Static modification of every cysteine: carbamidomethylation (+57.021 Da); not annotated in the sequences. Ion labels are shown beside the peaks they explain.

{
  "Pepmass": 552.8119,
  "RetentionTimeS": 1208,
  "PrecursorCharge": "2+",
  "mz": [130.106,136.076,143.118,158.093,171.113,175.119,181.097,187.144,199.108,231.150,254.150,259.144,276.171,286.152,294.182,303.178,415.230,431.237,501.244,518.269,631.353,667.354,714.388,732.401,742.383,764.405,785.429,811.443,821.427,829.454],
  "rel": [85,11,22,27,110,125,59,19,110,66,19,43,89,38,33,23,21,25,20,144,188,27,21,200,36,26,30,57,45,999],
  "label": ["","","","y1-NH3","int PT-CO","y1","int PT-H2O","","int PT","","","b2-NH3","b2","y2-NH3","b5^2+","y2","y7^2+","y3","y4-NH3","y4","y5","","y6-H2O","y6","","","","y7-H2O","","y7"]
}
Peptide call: FKPTLSQQR - confident
Formula: C49H81N15O14 | Error: +0.5 ppm | Cleavages seen: 7 of 8 | Protein's organism: Equus caballus

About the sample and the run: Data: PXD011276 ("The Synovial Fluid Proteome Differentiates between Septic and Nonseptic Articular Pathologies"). Organism of origin: Equus caballus. Conditions of this sample: material: synovial fluid; health: healthy; collection: post mortem, abattoir; extract: ProteoMiner low-abundance protein enrichment, on-bead tryptic digest. The proteins were cleaved with trypsin. The peptides were measured on Q Exactive.